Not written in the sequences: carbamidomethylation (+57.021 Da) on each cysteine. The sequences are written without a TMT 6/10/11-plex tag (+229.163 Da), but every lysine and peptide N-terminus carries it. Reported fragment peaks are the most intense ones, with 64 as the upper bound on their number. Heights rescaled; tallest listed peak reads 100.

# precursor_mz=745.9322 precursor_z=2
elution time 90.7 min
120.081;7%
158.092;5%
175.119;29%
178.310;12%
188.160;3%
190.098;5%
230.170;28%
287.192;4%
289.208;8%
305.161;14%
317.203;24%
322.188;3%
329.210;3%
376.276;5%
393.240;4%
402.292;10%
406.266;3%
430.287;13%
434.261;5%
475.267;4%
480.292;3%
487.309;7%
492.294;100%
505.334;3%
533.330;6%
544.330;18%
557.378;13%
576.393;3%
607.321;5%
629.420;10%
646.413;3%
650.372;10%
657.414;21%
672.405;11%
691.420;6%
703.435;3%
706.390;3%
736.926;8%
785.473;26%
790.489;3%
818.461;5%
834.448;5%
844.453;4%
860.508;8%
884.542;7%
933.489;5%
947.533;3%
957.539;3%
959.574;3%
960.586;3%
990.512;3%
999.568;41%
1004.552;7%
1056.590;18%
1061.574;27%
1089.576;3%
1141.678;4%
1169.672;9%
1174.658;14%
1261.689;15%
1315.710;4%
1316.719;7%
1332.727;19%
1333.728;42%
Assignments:
y1 +R 175.12
y2 +F 322.19
y4 +GL 492.29
y5 +D 607.32
y6 +V 706.39
y7 +Q 834.45
y8 +I 947.53
y9 +G 1004.55
y10 +G 1061.57
y11 +I 1174.66
b1 +S 317.20
b2 +I 430.29
b3 +G 487.31
b4 +G 544.33
b5 +I 657.41
b6 +Q 785.47
b7 +V 884.54
b8 +D 999.57
b9 +G 1056.59
b10 +L 1169.67
y1-NH3 158.09
y2-NH3 305.16
y4-NH3 475.27
a1 289.21
a2 402.29
a5 629.42
a10 1141.68
prec-H2O(2+) 736.93
Imm-F 120.08
whole tag 230.17
Assignment: SIGGIQVDGLFR
Confidence in the match: 0.99
Theoretical neutral mass: 1489.8456 Da
Mass error: +2.9 ppm
Matched intensity: 68%
Order taken from the database: none

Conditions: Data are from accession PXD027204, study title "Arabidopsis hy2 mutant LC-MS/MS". The sample originates from Arabidopsis thaliana. Sample details: strain: Col-4; material: seedlings; genotype: wild type; medium: half-strength Murashige and Skoog, 1% sucrose, agar; fraction: 5. The digest was prepared with trypsin. Instrument used: Orbitrap Fusion Lumos. Fragmentation used: HCD.